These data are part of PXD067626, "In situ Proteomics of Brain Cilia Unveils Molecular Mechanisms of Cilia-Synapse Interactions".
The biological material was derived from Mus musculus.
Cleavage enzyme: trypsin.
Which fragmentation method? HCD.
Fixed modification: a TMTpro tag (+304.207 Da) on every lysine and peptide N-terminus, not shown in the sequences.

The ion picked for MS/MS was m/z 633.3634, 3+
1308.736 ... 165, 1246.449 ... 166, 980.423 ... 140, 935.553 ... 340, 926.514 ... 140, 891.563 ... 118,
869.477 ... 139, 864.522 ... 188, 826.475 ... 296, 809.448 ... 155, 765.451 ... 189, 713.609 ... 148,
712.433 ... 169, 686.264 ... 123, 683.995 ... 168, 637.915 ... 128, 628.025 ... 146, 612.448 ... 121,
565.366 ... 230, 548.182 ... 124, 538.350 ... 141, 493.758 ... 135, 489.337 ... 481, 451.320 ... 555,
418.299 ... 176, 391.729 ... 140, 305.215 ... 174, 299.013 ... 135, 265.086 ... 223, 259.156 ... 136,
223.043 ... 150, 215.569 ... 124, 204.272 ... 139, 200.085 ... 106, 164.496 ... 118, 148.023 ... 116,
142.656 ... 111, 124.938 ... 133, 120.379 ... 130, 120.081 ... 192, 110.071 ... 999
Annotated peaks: 110.071 H immonium; 120.081 F immonium; 305.215 tag ion; 418.299 b1+; 451.320 y1+; 489.337 b2+; 565.366 y2+; 712.433 y3+; 765.451 b4+; 809.448 y4-NH3+; 826.475 y4+; 864.522 b5+; 935.553 b6+
Candidate sequences:
1) IAP(ox)YVAHNFNK 75%
Measured neutral mass: 1897.068 Da